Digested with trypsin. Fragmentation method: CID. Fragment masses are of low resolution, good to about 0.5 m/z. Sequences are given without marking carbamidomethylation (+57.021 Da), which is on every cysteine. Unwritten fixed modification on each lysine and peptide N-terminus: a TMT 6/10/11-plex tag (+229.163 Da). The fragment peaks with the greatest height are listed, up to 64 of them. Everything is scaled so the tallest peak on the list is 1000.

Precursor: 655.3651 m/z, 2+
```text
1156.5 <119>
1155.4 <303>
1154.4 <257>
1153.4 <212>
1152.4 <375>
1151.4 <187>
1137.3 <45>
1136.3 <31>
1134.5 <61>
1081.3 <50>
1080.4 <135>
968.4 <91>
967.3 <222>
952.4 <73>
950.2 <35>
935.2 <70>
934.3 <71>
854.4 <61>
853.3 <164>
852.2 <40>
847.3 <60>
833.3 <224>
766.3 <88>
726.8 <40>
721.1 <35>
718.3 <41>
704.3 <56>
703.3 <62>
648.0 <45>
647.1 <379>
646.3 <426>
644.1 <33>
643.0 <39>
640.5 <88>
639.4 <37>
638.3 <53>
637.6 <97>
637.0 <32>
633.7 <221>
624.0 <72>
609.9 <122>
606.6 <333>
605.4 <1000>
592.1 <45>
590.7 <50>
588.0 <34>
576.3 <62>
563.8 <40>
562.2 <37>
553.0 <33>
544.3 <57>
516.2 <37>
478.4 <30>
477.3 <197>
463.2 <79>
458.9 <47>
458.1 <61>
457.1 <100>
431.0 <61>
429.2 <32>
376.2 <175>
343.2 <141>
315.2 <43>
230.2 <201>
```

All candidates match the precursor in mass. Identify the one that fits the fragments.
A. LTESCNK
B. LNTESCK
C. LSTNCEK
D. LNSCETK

Result: D, LNSCETK. Matches (b and y ions) = 4 for A, 6 for B, 4 for C and 12 for D.

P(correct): 0.99
Marked peaks:
- 376.2: y(1)
- 477.3: y(2)
- 766.3: y(4)
- 853.3: y(5)
- 967.3: y(6)
- 343.2: b(1)
- 457.1: b(2)
- 544.3: b(3)
- 704.3: b(4)
- 833.3: b(5)
- 934.3: b(6)
- 315.2: a(1)
- 429.2: a(2)
- 646.3: precursor-H2O++
- 478.4: y(2) isotope
- 854.4: y(5) isotope
- 968.4: y(6) isotope